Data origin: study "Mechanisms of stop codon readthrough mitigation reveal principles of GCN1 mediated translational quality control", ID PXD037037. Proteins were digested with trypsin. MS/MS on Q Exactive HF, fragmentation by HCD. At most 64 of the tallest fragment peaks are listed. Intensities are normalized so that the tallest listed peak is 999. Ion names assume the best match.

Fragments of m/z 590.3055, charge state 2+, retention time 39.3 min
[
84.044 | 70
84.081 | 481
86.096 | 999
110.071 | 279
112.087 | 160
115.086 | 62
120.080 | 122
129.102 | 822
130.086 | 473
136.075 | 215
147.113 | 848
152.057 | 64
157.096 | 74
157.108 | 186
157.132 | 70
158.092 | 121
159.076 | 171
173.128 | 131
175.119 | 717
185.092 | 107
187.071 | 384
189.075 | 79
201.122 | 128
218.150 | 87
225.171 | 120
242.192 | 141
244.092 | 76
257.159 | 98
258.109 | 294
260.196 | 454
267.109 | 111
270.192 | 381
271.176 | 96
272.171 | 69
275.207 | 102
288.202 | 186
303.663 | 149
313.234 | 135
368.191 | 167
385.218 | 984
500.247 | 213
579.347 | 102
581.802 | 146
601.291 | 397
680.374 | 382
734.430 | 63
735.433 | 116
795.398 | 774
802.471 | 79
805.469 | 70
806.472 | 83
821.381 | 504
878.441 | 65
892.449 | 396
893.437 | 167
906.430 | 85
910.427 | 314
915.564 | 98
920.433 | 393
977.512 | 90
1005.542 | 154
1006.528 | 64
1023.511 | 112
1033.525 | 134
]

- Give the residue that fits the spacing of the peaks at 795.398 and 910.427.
  The difference is 115.029, which corresponds to aspartate (D), residue mass 115.027.

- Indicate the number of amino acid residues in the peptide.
  Its length is 9 residues.

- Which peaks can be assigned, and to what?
  y1 +K (147.113) | y2 +L (260.196) | y5 +FWS (680.374) | y6 +D (795.398) | y7 +D (910.427) | y8 +L (1023.511) | b2 +RL (270.192) | b3 +D (385.218) | b4 +D (500.247) | b7 +FWS (920.433) | y1-18 (129.102) | y1-17 (130.086) | b3-17 (368.191) | precursor-17^2 (581.802) | internal SL-28 (173.128) | internal SL (201.122) | Imm-K-17 (84.081) | Imm-L/I (86.096) | Imm-R-17 (112.087) | Imm-F (120.080)

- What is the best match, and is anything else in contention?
  #1 RLDDFWSLK, 90%

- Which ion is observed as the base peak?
  m/z: 86.096 | Ion: Imm-L/I | Description: the immonium ion of leucine or isoleucine

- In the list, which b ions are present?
  b2, b3, b4 and b7.

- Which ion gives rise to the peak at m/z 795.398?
  The ion y6 accounts for m/z 795.398: the last 6 residues (DFWSLK), charge 1+.